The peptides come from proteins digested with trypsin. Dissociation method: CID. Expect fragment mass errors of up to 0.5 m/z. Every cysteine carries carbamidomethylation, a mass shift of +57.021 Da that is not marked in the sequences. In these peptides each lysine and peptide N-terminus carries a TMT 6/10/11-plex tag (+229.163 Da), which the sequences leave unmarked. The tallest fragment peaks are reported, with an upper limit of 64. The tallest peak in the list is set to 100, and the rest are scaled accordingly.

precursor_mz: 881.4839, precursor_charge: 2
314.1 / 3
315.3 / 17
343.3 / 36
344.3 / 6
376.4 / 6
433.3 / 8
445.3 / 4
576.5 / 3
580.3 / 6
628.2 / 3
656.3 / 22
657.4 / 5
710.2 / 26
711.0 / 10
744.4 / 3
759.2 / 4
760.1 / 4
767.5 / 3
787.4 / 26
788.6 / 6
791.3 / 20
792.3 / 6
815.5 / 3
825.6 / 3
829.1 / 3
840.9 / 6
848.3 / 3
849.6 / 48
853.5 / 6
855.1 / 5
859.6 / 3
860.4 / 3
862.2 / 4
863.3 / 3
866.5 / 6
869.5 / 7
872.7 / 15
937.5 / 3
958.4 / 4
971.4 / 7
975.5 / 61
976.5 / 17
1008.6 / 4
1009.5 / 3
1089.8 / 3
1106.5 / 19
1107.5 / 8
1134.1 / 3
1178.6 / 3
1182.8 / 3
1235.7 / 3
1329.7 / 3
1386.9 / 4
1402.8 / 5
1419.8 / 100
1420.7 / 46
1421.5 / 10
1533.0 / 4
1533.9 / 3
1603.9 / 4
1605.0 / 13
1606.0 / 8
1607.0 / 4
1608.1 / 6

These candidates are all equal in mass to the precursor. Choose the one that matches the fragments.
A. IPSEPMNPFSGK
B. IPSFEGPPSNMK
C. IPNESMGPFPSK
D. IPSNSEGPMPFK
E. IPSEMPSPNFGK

Answer: E (IPSEMPSPNFGK). Totals of matched b and y ions: 11 for A, 7 for B, 6 for C, 7 for D and 16 for E.

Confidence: 99%
Marked peaks: y(11) (1419.8), y(7) (975.5), y(11) iso1 (1420.7), b(1) (343.3), y(11)^2 (710.2), b(5) (787.4), b(4) (656.3), y(5) (791.3), y(8) (1106.5), a(1) (315.3), y(7) iso1 (976.5), precursor-18^2 (872.7), y(2) (433.3), y(8) iso1 (1107.5), b(7) (971.4), y(3) (580.3), y(1) (376.4), y(5) iso1 (792.3), b(6)-18 (866.5), b(4) iso1 (657.4), y(7)-17 (958.4), y(9) (1235.7), b(10) (1329.7)